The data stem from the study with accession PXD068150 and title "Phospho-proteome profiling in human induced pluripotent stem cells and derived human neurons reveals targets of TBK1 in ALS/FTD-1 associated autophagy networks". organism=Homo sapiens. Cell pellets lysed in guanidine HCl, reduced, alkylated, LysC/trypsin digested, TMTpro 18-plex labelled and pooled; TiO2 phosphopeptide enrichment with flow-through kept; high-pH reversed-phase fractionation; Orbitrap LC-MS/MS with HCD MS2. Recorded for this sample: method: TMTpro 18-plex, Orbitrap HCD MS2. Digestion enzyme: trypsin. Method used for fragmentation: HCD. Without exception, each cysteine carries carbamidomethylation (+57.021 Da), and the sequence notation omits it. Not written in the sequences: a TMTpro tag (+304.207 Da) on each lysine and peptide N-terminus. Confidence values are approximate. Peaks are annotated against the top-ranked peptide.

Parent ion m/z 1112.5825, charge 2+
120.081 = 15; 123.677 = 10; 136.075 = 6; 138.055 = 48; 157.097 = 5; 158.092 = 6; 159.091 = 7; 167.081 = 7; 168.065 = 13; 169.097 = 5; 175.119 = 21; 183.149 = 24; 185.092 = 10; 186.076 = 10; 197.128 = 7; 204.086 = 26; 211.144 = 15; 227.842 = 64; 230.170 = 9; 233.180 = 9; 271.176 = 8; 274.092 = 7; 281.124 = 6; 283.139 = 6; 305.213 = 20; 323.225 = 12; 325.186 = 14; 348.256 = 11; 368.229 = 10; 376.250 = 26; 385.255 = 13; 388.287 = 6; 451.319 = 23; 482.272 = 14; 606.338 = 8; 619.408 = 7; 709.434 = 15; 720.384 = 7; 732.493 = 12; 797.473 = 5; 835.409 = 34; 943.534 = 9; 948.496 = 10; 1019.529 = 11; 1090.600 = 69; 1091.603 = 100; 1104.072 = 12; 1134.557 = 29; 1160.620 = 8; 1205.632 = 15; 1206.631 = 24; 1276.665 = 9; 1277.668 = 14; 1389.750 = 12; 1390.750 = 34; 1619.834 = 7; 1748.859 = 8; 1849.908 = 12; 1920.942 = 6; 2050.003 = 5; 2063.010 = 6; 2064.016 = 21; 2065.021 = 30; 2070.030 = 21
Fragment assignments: 1090.600 (y9), 835.409 (b5), 1134.557 (b8), 376.250 (b1), 175.119 (y1), 305.213 (whole tag), 1205.632 (y10), 120.081 (imm(F)), 709.434 (y6), 482.272 (y4-NH3), 325.186 (internal PLN), 385.255 (y3), 1104.072 (precursor-NH3++), 1389.750 (y12), 1019.529 (b7), 348.256 (a1), 368.229 (y3-NH3), 948.496 (b6), 943.534 (y8), 1276.665 (y11), 606.338 (b3), 271.176 (y2-NH3), 720.384 (b4), 158.092 (y1-NH3)
Possible identities:
#1 ATENDIAN[Deamidated]FFSPLNPIR	near certain, 99%
PTMs: deamidation on N8
Formula: C94[13C]7H155N23[15N]2O31
Theoretical neutral mass: 2223.1496 Da
Explained intensity: 38%
Bond coverage: 11 of 16
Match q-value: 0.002
Observed mass: 2223.150 Da